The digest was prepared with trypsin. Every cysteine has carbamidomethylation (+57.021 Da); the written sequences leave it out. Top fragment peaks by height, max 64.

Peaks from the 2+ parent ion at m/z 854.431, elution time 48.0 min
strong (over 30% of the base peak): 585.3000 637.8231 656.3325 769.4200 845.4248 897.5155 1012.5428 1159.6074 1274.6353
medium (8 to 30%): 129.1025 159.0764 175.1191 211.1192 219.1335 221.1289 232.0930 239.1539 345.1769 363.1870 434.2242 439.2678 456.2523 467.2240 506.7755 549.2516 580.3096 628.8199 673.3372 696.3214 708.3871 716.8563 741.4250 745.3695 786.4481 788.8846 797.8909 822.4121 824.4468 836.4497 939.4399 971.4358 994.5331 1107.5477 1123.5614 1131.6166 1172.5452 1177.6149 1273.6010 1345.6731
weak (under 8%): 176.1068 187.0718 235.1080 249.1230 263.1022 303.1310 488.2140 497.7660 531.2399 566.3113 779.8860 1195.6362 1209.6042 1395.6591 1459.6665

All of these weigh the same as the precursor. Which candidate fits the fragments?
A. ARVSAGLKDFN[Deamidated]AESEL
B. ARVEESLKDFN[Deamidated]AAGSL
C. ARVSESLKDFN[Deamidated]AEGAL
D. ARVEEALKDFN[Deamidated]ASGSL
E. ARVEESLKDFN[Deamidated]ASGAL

D; ARVEEALKDFN[Deamidated]ASGSL.

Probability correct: 99%
Interpreted peaks:
mz,ion
769.42,b(7)
1012.54,b(9)
897.52,b(8)
1274.64,b(11)
1159.61,b(10)
637.82,b(11)^2+
845.42,precursor-18^2+
656.33,b(6)
585.30,b(5)
696.32,y(7)
741.43,a(7)
549.25,y(6)
939.44,y(9)
1345.67,b(12)
506.78,b(9)^2+
456.25,b(4)
673.34,b(12)^2+
788.88,b(15)^2+
434.22,y(5)
219.13,y(2)
994.53,b(9)-18
159.08,internal-AS
345.18,y(4)-18
363.19,y(4)
628.82,b(11)-18^2+
580.31,b(10)^2+
716.86,b(13)^2+
1123.56,y(11)
232.09,internal-SGS
745.37,b(14)^2+
1131.62,a(10)
211.12,b(2)-17
235.11,internal-DF-28
263.10,internal-DF
779.89,b(15)-18^2+
187.07,internal-N[Deamidated]A
531.24,y(6)-18
497.77,b(9)-18^2+
303.13,internal-ASGS